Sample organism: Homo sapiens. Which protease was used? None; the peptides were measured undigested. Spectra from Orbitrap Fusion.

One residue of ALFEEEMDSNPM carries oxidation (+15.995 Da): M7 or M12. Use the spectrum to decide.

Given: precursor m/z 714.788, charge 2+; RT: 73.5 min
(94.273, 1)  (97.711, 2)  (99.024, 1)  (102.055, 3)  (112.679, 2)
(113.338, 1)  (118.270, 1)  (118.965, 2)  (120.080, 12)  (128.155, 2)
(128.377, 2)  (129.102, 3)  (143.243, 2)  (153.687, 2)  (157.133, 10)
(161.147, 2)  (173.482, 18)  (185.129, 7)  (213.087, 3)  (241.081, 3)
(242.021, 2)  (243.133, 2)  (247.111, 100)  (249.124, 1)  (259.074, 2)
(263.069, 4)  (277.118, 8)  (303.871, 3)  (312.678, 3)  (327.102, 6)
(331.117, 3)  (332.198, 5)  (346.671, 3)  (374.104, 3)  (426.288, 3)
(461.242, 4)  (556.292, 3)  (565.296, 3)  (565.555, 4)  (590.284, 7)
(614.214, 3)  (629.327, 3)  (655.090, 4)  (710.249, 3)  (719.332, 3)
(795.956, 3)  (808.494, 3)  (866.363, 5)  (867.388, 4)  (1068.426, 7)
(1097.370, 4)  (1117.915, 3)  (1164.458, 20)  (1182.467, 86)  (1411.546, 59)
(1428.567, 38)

The observation of y2 at 247.111, b9 at 1068.426 and b10 at 1182.467 is consistent with M7 and inconsistent with M12. The modified site is M7, giving ALFEEEM[Oxidation]DSNPM.

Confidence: 99%
Marked peaks:
mz,ion
102.06,imm(E)
120.08,imm(F)
157.13,a2
185.13,b2
247.11,y2
249.12,int. FE-CO
263.07,int. M[Oxidation]D
277.12,int. FE
332.20,b3
461.24,b4
590.28,b5
710.25,y6
719.33,b6
866.36,b7
1068.43,b9
1097.37,y9
1164.46,b10-H2O
1182.47,b10
1428.57,precursor